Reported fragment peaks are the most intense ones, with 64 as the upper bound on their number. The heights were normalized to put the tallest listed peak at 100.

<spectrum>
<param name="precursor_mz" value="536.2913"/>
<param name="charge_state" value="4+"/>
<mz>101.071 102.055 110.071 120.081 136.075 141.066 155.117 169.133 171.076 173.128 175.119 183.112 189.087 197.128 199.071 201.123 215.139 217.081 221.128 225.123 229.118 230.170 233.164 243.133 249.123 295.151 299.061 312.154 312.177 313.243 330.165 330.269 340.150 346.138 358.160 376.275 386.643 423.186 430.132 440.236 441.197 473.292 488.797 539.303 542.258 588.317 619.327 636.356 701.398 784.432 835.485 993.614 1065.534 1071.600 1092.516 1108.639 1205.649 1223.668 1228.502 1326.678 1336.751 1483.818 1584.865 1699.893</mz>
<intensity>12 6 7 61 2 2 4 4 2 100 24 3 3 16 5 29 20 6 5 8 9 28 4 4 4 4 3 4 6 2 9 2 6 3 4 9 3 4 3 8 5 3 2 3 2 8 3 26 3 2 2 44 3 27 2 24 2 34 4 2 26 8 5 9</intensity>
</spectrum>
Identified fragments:
- Imm-Q, 101.071
- Imm-E, 102.055
- Imm-H, 110.071
- Imm-F, 120.081
- internal PV-CO, 169.133
- a2, 173.128
- y1, 175.119
- b2-H2O, 183.112
- internal DT-CO, 189.087
- internal PV, 197.128
- internal DT-H2O, 199.071
- b2, 201.123
- internal EL-CO, 215.139
- internal DT, 217.081
- internal TF-CO, 221.128
- internal EL-H2O, 225.123
- internal VE, 229.118
- tag ion, 230.170
- internal EL, 243.133
- internal TF, 249.123
- y2-NH3, 295.151
- b3-H2O, 312.154
- y2, 312.177
- b3, 330.165
- internal ELD-H2O, 340.150
- internal ELD, 358.160
- y3, 440.236
- internal DK(tmt), 473.292
- y6-NH3²⁺, 488.797
- y4, 539.303
- internal DDK(tmt), 588.317
- y5-NH3, 619.327
- y5, 636.356
- internal LDDK(tmt), 701.398
- y6, 993.614
- y7, 1108.639
- y8-H2O, 1205.649
- y8, 1223.668
- y9, 1336.751
- y10, 1483.818
- y11, 1584.865
- y12, 1699.893
Peptide matches:
1) TVELDTFLDDK(tmt)PVQHR [0.99]
Modified residues: a TMT 6/10/11-plex tag on K11
Molecular formula: C92[13C]4H153N24[15N]O30
Monoisotopic mass: 2141.1320 Da
Precursor error: +1.9 ppm
Matched intensity: 86%
Bond coverage: 14 of 15
Species: Nematostella vectensis
Neutral mass: 2141.136 Da
Order taken from the database: T1-V2

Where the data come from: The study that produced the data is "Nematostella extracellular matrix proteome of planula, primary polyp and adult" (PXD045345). Species sampled: Nematostella vectensis. Conditions of this sample: material: decellularized mesoglea (extracellular matrix). Proteolysis: trypsin. The instrument was Q Exactive.